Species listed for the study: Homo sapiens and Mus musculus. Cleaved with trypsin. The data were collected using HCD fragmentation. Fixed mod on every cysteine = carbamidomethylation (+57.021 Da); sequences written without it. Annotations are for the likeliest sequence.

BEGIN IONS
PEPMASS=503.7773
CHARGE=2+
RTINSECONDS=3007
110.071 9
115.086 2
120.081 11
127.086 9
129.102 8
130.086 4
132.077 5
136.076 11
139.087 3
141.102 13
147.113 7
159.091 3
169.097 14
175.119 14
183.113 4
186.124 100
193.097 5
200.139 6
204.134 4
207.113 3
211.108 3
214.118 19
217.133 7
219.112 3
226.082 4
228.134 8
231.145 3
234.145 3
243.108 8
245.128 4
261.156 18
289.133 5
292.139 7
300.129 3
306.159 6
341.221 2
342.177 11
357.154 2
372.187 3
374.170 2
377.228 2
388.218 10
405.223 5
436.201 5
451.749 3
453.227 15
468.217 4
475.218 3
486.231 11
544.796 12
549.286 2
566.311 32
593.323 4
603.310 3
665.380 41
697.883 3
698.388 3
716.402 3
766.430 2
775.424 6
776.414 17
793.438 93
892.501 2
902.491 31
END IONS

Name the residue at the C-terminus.
R, arginine.

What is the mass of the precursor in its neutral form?
(m/z − 1.00728) × 2 = 1005.540 Da.

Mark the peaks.
175.119 y1 +R, 306.159 y2 +M, 453.227 y3 +F, 566.311 y4 +L, 665.380 y5 +V, 793.438 y6 +Q, 892.501 y7 +V, 214.118 b2 +NV, 342.177 b3 +Q, 289.133 y2-NH3, 436.201 y3-NH3, 549.286 y4-NH3, 776.414 y6-NH3, 186.124 a2, 200.139 internal-VQ-CO, 228.134 internal-VQ, 341.221 internal-QVL, 120.081 imm(F)

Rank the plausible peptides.
1. NVQVLFMR (99%)